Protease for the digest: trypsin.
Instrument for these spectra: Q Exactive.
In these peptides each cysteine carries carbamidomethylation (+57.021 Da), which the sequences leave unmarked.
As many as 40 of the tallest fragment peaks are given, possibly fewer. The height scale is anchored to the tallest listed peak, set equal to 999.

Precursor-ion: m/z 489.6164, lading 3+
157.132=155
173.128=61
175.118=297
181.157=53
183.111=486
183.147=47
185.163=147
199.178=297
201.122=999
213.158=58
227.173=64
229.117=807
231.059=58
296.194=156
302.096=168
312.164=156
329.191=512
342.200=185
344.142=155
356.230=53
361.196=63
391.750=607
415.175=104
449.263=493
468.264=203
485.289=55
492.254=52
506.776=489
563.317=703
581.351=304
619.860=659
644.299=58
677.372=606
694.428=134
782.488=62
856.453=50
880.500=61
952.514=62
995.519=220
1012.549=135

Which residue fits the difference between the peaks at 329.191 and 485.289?
It works out to 156.098, which fits arginine (R) (residue mass 156.101).

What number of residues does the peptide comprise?
13 residues.

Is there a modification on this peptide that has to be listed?
None.

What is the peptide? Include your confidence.
1. LDILDDALIRPGR | 99%

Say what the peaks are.
175.12	y1
199.18	internal IL-CO
201.12	a2
227.17	internal IL
229.12	b2
231.06	internal DD
302.10	internal DDA
312.16	y3-NH3
329.19	y3
342.20	b3
344.14	internal LDD
356.23	y6++
391.75	y7++
449.26	y8++
468.26	y4-NH3
485.29	y4
506.78	y9++
563.32	y10++
581.35	y5-NH3
619.86	y11++
677.37	y12++
694.43	y6-NH3
782.49	y7
880.50	y8-NH3
995.52	y9-NH3
1012.55	y9